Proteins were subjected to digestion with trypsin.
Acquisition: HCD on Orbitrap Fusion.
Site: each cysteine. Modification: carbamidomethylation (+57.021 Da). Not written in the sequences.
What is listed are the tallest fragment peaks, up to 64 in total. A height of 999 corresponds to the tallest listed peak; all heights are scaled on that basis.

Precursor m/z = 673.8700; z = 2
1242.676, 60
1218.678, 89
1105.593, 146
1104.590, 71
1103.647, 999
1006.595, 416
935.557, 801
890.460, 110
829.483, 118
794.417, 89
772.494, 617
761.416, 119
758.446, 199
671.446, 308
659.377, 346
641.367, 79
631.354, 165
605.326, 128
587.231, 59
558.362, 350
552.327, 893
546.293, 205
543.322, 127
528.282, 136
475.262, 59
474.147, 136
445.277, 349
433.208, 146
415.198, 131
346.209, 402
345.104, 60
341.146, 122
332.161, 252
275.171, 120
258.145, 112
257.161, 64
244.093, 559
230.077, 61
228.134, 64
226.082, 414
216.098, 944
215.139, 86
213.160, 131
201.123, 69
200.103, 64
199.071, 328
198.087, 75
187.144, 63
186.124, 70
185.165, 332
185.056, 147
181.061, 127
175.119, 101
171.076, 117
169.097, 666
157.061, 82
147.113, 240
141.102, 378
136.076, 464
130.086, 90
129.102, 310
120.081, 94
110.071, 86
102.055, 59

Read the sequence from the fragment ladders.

Charge 2+ and m/z 673.8700 put the neutral mass of the precursor at 1345.725 Da.

With water plus a proton (19.018) as the starting point, the y ladder from the C-terminus reads:
y1 147.113: +128.095 = K
y2 275.171: +128.058 = Q
y3 346.209: +71.038 = A
y4 445.277: +99.068 = V
y5 558.362: +113.085 = L/I
y6 671.446: +113.084 = L/I
y7 772.494: +101.048 = T
y8 935.557: +163.063 = Y
y9 1006.595: +71.038 = A
y10 1103.647: +97.052 = P
Whole peptide (MH+) minus the last y ion: 243.09 = tentatively D + Q, or E + N, or G + W, order unknown

For the b series, read from the N-terminus and start from a proton (1.007):
b2 244.093: +243.086 = tentatively D + Q, or E + N, or G + W, order unknown
b3 341.146: +97.053 = P

That gives {243.086}PAYTLLVAQK; these steps do not settle the rest. L = Leu or Ile.

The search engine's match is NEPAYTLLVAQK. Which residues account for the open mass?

The gap of 243.086 is NE, calculated 243.086.
Calculated mass 1345.724 Da; observed 1345.725 Da.

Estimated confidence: confident
Peak labels: y_10 (1103.647); a_2 (216.098); y_10 2+ (552.327); y_8 (935.557); PA internal (169.097); y_7 (772.494); b_2 (244.093); imm Y (136.076); y_9 (1006.595); b_2-H2O (226.082); y_3 (346.209); PA-CO internal (141.102); y_5 (558.362); y_4 (445.277); PAYTLL internal (659.377); LV-CO internal (185.165); y_1-H2O (129.102); y_6 (671.446); PAY internal (332.161); y_1 (147.113); PAYTL internal (546.293); PAYT internal (433.208); LV internal (213.160); y_10-H2O 2+ (543.322); b_3 (341.146); y_2 (275.171); y_2-NH3 (258.145); y_1-NH3 (130.086); TL internal (215.139); y_2-H2O (257.161); AQ internal (200.103); TL-CO internal (187.144); imm E (102.055)